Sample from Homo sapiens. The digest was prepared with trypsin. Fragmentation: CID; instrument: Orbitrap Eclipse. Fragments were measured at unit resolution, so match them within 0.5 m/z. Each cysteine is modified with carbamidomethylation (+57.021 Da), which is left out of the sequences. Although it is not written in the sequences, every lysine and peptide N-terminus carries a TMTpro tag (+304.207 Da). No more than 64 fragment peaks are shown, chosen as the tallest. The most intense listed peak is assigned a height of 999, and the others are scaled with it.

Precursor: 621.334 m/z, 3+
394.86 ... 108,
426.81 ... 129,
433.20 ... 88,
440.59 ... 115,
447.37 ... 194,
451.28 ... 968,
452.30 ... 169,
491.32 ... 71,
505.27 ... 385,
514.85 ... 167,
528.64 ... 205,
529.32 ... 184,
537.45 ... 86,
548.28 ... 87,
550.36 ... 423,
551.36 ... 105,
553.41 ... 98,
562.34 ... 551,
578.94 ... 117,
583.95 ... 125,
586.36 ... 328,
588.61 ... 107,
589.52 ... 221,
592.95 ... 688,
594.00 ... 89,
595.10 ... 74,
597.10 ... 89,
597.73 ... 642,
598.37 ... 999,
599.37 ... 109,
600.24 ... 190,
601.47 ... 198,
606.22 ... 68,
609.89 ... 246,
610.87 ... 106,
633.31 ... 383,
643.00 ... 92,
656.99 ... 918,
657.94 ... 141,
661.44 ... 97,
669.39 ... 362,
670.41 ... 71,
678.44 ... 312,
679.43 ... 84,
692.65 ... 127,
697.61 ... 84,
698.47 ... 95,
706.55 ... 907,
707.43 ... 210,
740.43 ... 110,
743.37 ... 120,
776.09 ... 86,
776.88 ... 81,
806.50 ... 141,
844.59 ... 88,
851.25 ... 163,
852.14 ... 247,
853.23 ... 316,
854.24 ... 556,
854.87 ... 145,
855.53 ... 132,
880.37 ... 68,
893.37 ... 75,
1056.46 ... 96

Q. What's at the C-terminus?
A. Lysine, symbol K.

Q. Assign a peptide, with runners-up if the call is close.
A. {"SHGCFYQQVK": "99%"}

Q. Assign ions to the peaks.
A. 451.28 y1; 550.36 y2; 678.44 y3; 806.50 y4; 529.32 b2; 586.36 b3; 893.37 b5; 447.37 b5^2; 1056.46 b6; 528.64 b6^2; 592.95 b7^2; 656.99 b8^2; 706.55 b9^2; 661.44 y3-NH3; 583.95 b7-H2O^2; 452.30 y1 M+1; 551.36 y2 M+1; 679.43 y3 M+1

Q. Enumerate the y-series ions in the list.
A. y1, y2, y3 and y4.